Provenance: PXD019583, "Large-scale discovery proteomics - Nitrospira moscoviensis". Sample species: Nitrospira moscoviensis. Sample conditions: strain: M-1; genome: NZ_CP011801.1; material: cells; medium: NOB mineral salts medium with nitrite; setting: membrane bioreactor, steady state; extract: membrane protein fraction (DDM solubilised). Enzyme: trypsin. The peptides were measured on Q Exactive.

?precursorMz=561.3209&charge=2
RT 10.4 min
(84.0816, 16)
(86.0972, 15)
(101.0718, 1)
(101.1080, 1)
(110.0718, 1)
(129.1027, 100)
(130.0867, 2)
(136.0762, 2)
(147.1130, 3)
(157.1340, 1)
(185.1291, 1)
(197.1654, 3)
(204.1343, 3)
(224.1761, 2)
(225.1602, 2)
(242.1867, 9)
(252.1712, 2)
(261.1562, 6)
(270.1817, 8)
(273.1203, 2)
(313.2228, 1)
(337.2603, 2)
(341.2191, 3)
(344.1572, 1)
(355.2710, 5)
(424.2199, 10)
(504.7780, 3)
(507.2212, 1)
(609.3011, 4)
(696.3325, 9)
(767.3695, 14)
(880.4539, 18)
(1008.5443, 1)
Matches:
1. IKLASGQYGGK 99%
Formula: C50H84N14O15
Theoretical neutral mass: 1120.6241 Da
From protein: Large ribosomal subunit protein bL20 (rplT, A0A0K2G7B9)
Species: Nitrospira moscoviensis
Observed mass: 1120.627 Da
Residues whose order the peaks leave open: G6-Q7
Fragment annotation: 84.0816 imm. K-NH3; 86.0972 imm. L/I; 101.0718 imm. Q; 101.1080 imm. K; 129.1027 y1-H2O; 130.0867 y1-NH3; 136.0762 imm. Y; 147.1130 y1; 157.1340 int. LA-CO; 185.1291 int. LA; 204.1343 y2; 224.1761 b2-H2O; 225.1602 b2-NH3; 242.1867 b2; 261.1562 y3; 273.1203 int. SGQ; 313.2228 int. KLA; 337.2603 b3-H2O; 344.1572 int. ASGQ; 355.2710 b3; 424.2199 y4; 504.7780 y10++; 609.3011 y6; 696.3325 y7; 767.3695 y8; 880.4539 y9; 1008.5443 y10